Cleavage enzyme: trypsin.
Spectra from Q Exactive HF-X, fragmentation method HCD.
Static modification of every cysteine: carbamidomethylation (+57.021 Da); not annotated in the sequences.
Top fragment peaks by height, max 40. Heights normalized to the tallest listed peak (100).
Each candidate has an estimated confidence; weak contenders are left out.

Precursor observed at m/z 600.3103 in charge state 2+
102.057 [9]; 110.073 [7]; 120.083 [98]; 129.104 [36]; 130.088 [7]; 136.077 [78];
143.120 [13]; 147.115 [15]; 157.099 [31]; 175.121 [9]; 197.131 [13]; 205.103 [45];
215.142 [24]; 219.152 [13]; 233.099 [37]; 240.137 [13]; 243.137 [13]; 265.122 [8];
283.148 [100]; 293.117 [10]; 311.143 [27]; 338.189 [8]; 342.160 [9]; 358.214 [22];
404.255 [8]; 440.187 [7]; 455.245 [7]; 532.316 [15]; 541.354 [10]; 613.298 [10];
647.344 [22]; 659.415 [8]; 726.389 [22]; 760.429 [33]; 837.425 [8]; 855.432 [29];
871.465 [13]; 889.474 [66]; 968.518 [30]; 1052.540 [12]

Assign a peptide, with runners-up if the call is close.
FYELDQGSIK
Est. probability: 99%

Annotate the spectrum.
283.148 (a2) | 120.083 (imm(F)) | 136.077 (imm(Y)) | 889.474 (y8) | 129.104 (y1-H2O) | 760.429 (y7) | 311.143 (b2) | 215.142 (internal EL-CO) | 647.344 (y6) | 147.115 (y1) | 532.316 (y5) | 243.137 (internal EL) | 871.465 (y8-H2O) | 1052.540 (y9) | 293.117 (internal YE) | 102.057 (imm(E)) | 404.255 (y4) | 265.122 (internal YE-CO) | 130.088 (y1-NH3) | 440.187 (b3)

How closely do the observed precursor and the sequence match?
Theoretical m/z = 600.3008, thus error = +15.9 ppm.

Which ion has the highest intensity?
That's a2 at m/z 283.148, in other words the first 2 residues (FY), charge 1+, minus CO.

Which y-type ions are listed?
y1, y4, y5, y6, y7, y8 and y9.